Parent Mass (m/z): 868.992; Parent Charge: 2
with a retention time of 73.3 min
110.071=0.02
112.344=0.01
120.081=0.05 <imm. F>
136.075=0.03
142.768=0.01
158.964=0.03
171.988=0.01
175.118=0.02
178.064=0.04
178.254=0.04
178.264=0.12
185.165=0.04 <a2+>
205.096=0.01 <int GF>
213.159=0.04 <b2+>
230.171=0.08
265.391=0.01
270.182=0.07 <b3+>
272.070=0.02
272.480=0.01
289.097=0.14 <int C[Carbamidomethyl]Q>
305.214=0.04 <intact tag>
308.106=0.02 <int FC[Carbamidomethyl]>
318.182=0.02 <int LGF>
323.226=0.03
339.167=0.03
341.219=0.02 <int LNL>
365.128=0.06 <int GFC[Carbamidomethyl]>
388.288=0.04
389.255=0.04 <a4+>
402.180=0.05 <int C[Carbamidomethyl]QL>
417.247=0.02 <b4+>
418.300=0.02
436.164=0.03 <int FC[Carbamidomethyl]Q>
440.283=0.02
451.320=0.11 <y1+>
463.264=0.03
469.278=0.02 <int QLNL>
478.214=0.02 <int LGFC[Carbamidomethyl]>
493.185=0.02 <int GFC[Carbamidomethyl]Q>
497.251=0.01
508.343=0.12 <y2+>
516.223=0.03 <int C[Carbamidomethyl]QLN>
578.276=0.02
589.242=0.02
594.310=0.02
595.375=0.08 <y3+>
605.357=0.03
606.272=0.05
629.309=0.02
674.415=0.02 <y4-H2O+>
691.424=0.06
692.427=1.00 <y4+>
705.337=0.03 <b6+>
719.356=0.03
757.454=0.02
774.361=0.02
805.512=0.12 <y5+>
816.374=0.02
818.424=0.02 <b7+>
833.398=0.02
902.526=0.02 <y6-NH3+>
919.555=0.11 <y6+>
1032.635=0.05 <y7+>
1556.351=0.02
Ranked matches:
- VLGFC[Carbamidomethyl]QLNLPSGK[TMTpro] (high)
Formula: C72[13C]7H130N18[15N]2O21S
Intensity explained: 71%
Backbone bonds with an ion: 10 of 12
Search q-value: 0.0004
From protein: Sodium/potassium-transporting ATPase subunit alpha-2 (Atp1a2, Q6PIE5)
Taxon: Mus musculus
Residues the ladder does not order: V1-L2, C5-Q6

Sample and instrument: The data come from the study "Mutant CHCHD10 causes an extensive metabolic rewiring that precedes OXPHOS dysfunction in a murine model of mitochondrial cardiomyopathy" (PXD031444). Material from Mus musculus was analysed. Digestion was done with trypsin. Measured on Orbitrap Fusion Lumos (HCD).